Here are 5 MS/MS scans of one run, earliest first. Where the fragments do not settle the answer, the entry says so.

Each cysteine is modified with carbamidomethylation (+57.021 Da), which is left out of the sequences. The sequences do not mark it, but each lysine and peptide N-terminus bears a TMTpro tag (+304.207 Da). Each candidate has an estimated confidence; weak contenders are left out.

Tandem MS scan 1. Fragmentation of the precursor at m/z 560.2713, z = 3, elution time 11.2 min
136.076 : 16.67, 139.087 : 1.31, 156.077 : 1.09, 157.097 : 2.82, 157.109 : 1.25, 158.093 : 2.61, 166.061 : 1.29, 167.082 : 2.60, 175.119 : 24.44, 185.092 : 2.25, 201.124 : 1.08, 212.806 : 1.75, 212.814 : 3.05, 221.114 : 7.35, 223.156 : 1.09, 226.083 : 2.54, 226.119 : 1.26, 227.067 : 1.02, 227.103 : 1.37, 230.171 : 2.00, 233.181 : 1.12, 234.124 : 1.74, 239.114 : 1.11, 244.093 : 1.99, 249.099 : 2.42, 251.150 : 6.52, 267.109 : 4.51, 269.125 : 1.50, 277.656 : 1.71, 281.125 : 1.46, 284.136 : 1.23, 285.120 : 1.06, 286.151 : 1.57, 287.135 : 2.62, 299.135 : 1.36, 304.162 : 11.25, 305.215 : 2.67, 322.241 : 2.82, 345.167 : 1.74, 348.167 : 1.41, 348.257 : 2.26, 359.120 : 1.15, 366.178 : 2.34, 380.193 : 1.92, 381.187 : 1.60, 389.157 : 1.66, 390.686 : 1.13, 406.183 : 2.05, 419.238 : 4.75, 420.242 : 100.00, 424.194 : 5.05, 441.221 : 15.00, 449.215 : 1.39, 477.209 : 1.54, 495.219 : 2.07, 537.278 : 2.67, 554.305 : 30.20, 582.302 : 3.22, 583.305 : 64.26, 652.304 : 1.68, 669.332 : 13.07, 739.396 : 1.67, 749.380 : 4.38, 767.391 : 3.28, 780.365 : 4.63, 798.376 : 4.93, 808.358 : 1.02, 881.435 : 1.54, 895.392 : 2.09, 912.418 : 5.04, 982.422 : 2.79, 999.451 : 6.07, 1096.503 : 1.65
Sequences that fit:
1. DYPSNEDLHER [near certain, 99%]
Modifications: only the fixed ones | Calculated monoisotopic mass: 1677.7919 Da | Precursor mass error: +0.1 ppm | Cleavages seen: 10 of 10 | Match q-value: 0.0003 | Species: Rattus norvegicus
Peaks accounted for: 136.076: imm Y, 157.097: int. PS-CO, 157.109: y1-H2O, 158.093: y1-NH3, 167.082: int. PS-H2O, 175.119: y1, 185.092: int. PS, 221.114: y3 2+, 223.156: int. LH-CO, 226.083: int. NE-H2O, 239.114: int. HE-CO, 244.093: int. NE, 249.099: int. HE-H2O, 251.150: int. LH, 267.109: int. HE, 277.656: y4 2+, 281.125: int. PSN-H2O, 286.151: y2-H2O, 287.135: y2-NH3, 299.135: int. PSN, 304.162: y2, 305.215: whole tag, 359.120: int. NED, 366.178: int. DLH, 380.193: int. LHE, 390.686: y6-H2O 2+, 420.242: b1, 424.194: y3-NH3, 441.221: y3, 495.219: int. EDLH, 537.278: y4-NH3, 554.305: y4, 583.305: b2, 652.304: y5-NH3, 669.332: y5, 739.396: a4, 749.380: b4-H2O, 767.391: b4, 780.365: y6-H2O, 798.376: y6, 881.435: b5, 895.392: y7-NH3, 912.418: y7, 982.422: y8-NH3, 999.451: y8, 1096.503: y9

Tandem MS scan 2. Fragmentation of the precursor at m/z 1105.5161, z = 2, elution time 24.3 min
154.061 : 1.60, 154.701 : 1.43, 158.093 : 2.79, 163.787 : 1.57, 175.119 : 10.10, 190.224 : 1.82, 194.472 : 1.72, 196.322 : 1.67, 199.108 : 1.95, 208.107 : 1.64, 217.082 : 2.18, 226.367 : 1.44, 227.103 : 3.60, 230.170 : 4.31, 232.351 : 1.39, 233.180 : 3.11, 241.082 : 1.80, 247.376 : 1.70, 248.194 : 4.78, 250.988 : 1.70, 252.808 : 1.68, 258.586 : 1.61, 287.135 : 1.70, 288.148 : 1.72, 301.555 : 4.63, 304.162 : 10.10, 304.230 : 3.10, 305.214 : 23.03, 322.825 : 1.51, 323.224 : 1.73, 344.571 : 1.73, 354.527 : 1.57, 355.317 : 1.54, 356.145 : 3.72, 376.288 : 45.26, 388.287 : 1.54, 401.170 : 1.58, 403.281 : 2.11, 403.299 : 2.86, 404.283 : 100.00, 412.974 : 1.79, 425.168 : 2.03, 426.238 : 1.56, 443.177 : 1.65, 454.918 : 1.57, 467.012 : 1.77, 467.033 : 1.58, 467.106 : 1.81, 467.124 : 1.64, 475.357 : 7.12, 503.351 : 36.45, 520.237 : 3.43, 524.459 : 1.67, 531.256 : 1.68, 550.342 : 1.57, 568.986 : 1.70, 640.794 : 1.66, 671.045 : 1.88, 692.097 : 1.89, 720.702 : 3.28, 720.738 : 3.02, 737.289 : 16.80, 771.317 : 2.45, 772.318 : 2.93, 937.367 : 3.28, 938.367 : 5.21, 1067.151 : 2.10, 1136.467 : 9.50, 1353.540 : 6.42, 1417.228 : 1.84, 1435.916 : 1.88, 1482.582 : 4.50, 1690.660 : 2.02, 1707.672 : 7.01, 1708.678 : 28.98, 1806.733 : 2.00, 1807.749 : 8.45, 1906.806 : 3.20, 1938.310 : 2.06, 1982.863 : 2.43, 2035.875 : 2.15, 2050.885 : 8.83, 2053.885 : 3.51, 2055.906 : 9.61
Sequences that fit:
1. VVPEESEAQAEGCSEER [near certain, 99%]
Modifications: only the fixed ones | Calculated monoisotopic mass: 2209.0129 Da | Precursor mass error: +2.1 ppm | Cleavages seen: 8 of 16 | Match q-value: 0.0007 | Species: Rattus norvegicus
Peaks accounted for: 158.093: y1-NH3, 175.119: y1, 199.108: int. PE-CO, 217.082: int. ES, 227.103: int. PE, 287.135: y2-NH3, 304.162: y2, 305.214: whole tag, 356.145: int. PEE, 376.288: a1, 404.283: b1, 443.177: int. PEES, 475.357: a2, 503.351: b2, 520.237: y4, 737.289: y6, 937.367: y8, 1136.467: y10, 1690.660: y15-NH3, 1707.672: y15, 1806.733: y16

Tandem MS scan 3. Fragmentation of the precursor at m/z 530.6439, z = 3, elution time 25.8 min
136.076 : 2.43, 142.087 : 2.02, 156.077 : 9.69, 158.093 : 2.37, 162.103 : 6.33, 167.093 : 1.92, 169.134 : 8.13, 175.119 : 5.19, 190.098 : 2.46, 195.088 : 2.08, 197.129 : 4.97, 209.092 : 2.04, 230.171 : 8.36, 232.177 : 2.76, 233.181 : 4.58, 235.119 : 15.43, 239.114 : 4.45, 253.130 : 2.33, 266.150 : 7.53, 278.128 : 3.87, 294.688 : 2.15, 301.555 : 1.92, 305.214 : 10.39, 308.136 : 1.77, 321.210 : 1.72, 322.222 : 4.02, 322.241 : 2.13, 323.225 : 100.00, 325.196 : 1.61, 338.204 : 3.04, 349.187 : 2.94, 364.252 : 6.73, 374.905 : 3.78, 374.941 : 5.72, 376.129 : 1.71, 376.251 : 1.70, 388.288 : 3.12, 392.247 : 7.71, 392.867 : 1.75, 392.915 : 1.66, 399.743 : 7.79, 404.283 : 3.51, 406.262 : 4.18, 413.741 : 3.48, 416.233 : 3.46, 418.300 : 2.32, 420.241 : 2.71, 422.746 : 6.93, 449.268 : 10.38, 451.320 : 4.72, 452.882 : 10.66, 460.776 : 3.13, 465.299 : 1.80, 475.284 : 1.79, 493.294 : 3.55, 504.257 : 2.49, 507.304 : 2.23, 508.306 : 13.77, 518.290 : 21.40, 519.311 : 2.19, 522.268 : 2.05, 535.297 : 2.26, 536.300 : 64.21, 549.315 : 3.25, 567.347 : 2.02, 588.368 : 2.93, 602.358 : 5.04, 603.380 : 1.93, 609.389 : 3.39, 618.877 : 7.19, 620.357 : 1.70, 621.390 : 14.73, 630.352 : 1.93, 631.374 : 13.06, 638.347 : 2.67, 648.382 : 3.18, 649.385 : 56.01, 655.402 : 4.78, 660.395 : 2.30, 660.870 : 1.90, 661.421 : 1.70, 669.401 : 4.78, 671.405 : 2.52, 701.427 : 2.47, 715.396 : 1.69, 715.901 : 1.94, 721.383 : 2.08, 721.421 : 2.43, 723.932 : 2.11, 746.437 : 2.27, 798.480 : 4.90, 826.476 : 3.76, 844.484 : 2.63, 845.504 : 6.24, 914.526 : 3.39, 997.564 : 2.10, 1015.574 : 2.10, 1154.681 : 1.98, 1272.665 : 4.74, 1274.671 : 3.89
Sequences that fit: not identified

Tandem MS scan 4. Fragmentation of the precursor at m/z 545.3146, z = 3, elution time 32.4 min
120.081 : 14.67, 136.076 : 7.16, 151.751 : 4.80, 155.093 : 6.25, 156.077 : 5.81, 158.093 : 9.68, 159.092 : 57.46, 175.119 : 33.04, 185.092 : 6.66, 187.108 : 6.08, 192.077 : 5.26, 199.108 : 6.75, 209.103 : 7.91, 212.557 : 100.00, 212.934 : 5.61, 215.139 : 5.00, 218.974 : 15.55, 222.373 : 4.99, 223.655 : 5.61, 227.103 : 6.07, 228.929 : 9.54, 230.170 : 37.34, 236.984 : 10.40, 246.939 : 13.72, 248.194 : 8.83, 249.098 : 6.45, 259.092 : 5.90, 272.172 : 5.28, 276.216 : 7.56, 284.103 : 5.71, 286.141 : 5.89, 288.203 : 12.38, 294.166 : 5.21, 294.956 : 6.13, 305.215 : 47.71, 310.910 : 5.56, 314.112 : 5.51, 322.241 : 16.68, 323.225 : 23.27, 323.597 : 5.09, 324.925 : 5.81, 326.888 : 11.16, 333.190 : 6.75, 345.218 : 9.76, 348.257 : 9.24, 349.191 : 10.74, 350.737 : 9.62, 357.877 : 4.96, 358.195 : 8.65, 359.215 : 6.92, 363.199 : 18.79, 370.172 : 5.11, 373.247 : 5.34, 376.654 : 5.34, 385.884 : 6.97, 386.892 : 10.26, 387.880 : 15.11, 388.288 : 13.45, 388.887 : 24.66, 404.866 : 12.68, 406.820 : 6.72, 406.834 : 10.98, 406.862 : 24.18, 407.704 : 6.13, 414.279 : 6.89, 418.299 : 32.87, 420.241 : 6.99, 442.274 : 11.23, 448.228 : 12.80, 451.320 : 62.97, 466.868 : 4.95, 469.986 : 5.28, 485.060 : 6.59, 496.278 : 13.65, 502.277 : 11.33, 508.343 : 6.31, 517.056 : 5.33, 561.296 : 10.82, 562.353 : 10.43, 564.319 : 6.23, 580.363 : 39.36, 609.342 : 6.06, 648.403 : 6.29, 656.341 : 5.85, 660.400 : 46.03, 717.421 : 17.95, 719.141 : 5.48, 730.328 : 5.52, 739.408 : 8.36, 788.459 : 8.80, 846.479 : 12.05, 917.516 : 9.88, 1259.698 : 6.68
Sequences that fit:
1. LQNWAHEK [very likely, 85%]
Modifications: only the fixed ones | Calculated monoisotopic mass: 1632.9233 Da | Precursor mass error: -0.8 ppm | Cleavages seen: 6 of 7 | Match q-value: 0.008 | Species: Rattus norvegicus
Peaks accounted for: 159.092: imm W, 305.215: whole tag, 359.215: y3 2+, 418.299: b1, 451.320: y1, 562.353: y2-H2O, 580.363: y2, 660.400: b3, 717.421: y3, 788.459: y4, 846.479: b4, 917.516: b5

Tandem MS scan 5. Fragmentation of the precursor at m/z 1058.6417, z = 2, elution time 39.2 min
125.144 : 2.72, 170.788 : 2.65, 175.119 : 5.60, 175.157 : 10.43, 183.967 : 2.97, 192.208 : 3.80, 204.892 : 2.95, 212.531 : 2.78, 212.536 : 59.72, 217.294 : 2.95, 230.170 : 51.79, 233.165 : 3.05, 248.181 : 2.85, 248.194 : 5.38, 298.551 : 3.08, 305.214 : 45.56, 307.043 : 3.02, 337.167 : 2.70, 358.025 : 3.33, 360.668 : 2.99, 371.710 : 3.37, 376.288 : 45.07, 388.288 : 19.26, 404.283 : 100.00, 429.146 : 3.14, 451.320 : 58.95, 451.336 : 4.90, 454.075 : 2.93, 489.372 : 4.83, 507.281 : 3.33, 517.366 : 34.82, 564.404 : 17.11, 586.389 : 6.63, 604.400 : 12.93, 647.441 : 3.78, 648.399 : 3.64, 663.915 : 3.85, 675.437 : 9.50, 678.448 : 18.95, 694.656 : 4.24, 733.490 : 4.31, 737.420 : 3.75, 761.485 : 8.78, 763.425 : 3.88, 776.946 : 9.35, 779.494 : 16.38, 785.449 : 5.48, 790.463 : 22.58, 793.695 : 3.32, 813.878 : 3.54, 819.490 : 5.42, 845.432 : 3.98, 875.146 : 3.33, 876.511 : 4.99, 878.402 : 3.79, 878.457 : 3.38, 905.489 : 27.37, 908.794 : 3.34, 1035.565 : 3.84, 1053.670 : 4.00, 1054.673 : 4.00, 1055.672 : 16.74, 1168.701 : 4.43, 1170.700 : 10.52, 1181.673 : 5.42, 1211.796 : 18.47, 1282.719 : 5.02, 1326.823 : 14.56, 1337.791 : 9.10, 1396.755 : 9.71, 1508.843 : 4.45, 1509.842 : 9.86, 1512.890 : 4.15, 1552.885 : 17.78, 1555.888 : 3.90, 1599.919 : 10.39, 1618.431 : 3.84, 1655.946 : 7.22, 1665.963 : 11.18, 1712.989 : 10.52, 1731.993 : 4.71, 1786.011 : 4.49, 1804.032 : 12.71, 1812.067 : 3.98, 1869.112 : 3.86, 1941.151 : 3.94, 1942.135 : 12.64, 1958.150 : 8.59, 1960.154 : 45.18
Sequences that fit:
1. VLSADDKTNIK [near certain, 99%]
Modifications: only the fixed ones | Calculated monoisotopic mass: 2115.2721 Da | Precursor mass error: -1.5 ppm | Cleavages seen: 10 of 10 | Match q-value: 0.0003
Peaks accounted for: 305.214: whole tag, 376.288: a1, 404.283: b1, 451.320: y1, 489.372: a2, 517.366: b2, 564.404: y2, 586.389: b3-H2O, 604.400: b3, 647.441: a4, 648.399: int. KTN, 663.915: y6 2+, 675.437: b4, 678.448: y3, 761.485: y4-H2O, 763.425: int. DKTN, 776.946: b9 2+, 779.494: y4, 790.463: b5, 905.489: b6, 1211.796: y5, 1326.823: y6, 1337.791: b7, 1512.890: y8, 1552.885: b9, 1599.919: y9, 1665.963: b10, 1712.989: y10

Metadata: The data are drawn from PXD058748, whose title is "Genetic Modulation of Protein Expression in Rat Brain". Organism(s): Rattus norvegicus. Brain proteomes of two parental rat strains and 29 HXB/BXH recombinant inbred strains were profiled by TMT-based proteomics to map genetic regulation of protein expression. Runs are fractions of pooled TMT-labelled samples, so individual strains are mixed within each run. Protease used: trypsin. Instrument: Orbitrap Fusion; fragmentation: HCD.